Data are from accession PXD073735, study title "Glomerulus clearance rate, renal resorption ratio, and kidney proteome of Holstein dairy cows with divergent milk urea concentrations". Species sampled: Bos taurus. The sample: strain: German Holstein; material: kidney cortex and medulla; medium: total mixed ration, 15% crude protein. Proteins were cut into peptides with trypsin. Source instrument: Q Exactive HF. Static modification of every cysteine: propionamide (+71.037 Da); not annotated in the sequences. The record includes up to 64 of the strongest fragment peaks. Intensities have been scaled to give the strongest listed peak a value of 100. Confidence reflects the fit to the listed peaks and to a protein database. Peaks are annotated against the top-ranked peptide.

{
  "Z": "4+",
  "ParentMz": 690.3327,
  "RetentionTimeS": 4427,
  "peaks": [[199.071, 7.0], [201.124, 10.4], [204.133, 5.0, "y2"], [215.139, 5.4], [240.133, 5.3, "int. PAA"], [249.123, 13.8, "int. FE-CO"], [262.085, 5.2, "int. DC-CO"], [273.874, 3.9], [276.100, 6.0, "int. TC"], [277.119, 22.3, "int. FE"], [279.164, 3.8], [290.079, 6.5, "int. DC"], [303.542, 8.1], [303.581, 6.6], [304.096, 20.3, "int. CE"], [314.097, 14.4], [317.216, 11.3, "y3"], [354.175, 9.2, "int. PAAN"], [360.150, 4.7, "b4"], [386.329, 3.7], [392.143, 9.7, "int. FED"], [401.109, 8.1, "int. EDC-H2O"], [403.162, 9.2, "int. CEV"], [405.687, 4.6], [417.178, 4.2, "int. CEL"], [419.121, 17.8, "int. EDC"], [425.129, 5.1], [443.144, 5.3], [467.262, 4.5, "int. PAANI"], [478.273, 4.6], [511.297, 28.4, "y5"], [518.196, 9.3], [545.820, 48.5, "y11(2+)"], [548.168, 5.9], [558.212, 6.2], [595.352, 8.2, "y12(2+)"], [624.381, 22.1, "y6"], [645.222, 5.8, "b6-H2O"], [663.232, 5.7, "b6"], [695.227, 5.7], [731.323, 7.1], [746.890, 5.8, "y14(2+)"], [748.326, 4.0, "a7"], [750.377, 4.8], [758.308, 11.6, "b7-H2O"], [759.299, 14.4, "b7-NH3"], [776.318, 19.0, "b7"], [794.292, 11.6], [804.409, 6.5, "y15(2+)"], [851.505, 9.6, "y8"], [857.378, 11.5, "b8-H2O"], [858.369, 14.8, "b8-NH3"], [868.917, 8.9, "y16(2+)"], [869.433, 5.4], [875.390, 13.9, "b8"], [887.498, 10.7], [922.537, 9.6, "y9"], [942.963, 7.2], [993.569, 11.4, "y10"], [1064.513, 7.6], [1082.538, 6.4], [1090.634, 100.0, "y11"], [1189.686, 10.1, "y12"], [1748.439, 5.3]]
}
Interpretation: GSNTCELVFEDCEVPAANILGHLGK [almost certain]
Modified residues: only the fixed ones
Calculated mass: 2757.3102 Da
Bonds covered: 16 of 24
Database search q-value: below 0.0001
Observed mass: 2757.302 Da